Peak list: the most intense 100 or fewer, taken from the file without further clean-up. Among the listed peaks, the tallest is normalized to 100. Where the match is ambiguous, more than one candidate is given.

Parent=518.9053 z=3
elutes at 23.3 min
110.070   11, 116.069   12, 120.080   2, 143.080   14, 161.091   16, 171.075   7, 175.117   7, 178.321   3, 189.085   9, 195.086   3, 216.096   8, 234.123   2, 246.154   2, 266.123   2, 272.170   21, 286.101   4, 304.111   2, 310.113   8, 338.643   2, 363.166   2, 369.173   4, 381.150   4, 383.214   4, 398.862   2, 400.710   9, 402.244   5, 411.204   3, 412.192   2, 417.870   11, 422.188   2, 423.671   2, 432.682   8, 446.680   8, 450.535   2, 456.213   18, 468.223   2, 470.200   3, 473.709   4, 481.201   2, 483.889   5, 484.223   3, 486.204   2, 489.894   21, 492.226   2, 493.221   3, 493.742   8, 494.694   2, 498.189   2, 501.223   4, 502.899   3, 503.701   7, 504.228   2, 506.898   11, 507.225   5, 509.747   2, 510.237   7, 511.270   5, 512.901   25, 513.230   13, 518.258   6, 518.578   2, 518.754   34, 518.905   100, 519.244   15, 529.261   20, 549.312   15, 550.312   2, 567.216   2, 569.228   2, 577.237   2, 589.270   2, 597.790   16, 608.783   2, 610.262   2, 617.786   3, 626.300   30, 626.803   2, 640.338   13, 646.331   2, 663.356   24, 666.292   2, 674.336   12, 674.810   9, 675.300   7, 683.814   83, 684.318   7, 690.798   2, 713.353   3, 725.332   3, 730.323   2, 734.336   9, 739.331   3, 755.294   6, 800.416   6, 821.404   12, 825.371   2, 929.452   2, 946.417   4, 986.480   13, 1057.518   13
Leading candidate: STDGHAGEHNFNLR
Confidence: 99%
Mods: none | Molecular formula: C64H95N23O23 | Error: -2.0 ppm | Matched intensity: 69% | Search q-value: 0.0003 | Neutral mass: 1553.694 Da
Peaks accounted for:
- 175.117: y1+
- 402.244: y3+
- 549.312: y4+
- 663.356: y5+
- 800.416: y6+
- 400.710: y6++
- 929.452: y7+
- 986.480: y8+
- 493.742: y8++
- 1057.518: y9+
- 529.261: y9++
- 597.790: y10++
- 626.300: y11++
- 417.870: y11+++
- 683.814: y12++
- 456.213: y12+++
- 734.336: y13++
- 489.894: y13+++
- 189.085: b2+
- 304.111: b3+
- 498.189: b5+
- 569.228: b6+
- 755.294: b8+
- 446.680: b9++
- 503.701: b10++
- 577.237: b11++
- 690.798: b13++
- 646.331: y5-NH3+
- 589.270: y10-NH3++
- 617.786: y11-NH3++
- 674.810: y12-H2O++
- 675.300: y12-NH3++
- 725.332: y13-H2O++
- 171.075: b2-H2O+
- 286.101: b3-H2O+
- 494.694: b10-H2O++
- 161.091: a2+
- 470.200: a5+
- 512.901: precursor-H2O+++
- 518.905: precursor+++
- 195.086: internal GH
- 266.123: internal GHA
- 310.113: internal DGH
- 381.150: internal EHN
- 110.070: imm(H)
- 120.080: imm(F)
- 519.244: precursor+++ 13C
- 550.312: y4+ 13C
- 626.803: y11++ 13C
- 684.318: y12++ 13C

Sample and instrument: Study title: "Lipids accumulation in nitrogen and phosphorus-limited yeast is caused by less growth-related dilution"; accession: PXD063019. The study's record names Yarrowia lipolytica and Rhodotorula toruloides. Sample conditions: strain: IFO0880; material: cells; method: label-free data-dependent acquisition, Orbitrap Fusion Lumos. Enzyme: trypsin. Tandem mass spectra were obtained by HCD.